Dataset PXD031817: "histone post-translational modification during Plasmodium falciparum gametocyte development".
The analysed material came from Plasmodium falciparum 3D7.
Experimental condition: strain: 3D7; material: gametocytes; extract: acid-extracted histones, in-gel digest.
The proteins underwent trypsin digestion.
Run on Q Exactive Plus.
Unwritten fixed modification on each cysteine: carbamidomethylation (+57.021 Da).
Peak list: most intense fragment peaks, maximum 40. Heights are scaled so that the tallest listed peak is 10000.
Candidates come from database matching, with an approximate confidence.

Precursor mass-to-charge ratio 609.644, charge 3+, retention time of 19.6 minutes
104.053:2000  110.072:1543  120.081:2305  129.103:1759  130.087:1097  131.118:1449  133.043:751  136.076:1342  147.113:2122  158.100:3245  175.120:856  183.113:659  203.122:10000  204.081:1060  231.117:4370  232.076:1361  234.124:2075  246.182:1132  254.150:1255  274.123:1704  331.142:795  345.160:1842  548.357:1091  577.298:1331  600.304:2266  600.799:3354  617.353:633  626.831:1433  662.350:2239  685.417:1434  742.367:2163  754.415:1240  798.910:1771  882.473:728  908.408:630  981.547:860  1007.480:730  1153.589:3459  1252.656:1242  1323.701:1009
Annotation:
- y1, 147.11
- y2, 246.18
- y5, 617.35
- y6, 754.42
- y7, 882.47
- y8, 981.55
- y10, 1153.59
- y10++, 577.30
- y11, 1252.66
- y11++, 626.83
- y12, 1323.70
- y12++, 662.35
- y13++, 742.37
- y14++, 798.91
- b2, 231.12
- y1-H2O, 129.10
- y1-NH3, 130.09
- a2, 203.12
- int. CA-CO, 204.08
- int. CA, 232.08
- int. LC, 274.12
- int. CAV, 331.14
- int. LCA, 345.16
- immonium M, 104.05
- immonium H, 110.07
- immonium C(cam), 133.04
Likeliest peptide: MVLCAVGDVQHEEIVK (high)
PTMs: only the fixed ones
Elemental formula: C78H131N21O25S2
Explained intensity: 69%
Bond coverage: 11 of 15
Source protein: Mitochondrial-processing peptidase subunit beta, putative (PF3D7_0933600, Q8I2I2)
Location: 223-238
Species: Plasmodium falciparum
Measured neutral mass: 1825.910 Da
Order not fixed by the main ion series: M1-V2, G7-D8, E12-I14